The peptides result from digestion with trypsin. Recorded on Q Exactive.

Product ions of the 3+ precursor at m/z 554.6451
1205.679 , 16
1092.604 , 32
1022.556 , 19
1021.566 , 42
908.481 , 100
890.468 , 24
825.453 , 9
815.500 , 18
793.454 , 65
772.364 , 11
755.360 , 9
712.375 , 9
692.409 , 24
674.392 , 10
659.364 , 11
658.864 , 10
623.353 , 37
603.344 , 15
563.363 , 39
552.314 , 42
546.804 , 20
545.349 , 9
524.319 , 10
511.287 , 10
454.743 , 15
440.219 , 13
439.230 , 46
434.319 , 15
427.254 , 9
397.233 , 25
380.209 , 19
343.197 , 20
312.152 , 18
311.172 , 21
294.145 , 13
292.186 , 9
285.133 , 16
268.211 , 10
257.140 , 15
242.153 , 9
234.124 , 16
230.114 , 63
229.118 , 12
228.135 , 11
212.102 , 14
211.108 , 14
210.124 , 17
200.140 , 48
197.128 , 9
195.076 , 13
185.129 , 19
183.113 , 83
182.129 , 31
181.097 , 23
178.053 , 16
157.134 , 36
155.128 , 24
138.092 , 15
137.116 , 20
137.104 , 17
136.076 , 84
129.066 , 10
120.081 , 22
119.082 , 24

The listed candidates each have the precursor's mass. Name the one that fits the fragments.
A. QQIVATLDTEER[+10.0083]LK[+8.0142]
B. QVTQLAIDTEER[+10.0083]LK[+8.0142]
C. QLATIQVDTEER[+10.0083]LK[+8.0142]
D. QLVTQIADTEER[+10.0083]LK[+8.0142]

The answer is QVTQLAIDTEER[+10.0083]LK[+8.0142], option B.

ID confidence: very high
Fragment annotation:
  155.128 y(1) +K[+8.0142]
  268.211 y(2) +L
  434.319 y(3) +R[+10.0083]
  563.363 y(4) +E
  692.409 y(5) +E
  793.454 y(6) +T
  397.233 y(6)(2+)
  908.481 y(7) +D
  454.743 y(7)(2+)
  1021.566 y(8) +I
  511.287 y(8)(2+)
  1092.604 y(9) +A
  546.804 y(9)(2+)
  1205.679 y(10) +L
  603.344 y(10)(2+)
  228.135 b(2) +QV
  137.116 y(1)-18
  545.349 y(4)-18
  674.392 y(5)-18
  890.468 y(7)-18
  658.864 y(11)-17(2+)
  210.124 b(2)-18
  211.108 b(2)-17
  311.172 b(3)-18
  312.152 b(3)-17
  439.230 b(4)-18
  440.219 b(4)-17
  552.314 b(5)-18
  623.353 b(6)-18
  200.140 a(2)
  157.134 internal-LA-28
  185.129 internal-LA
  212.102 internal-TQ-18
  229.118 internal-ID
  230.114 internal-TQ
  343.197 internal-TQL
  659.364 y(11)-17(2+) M+1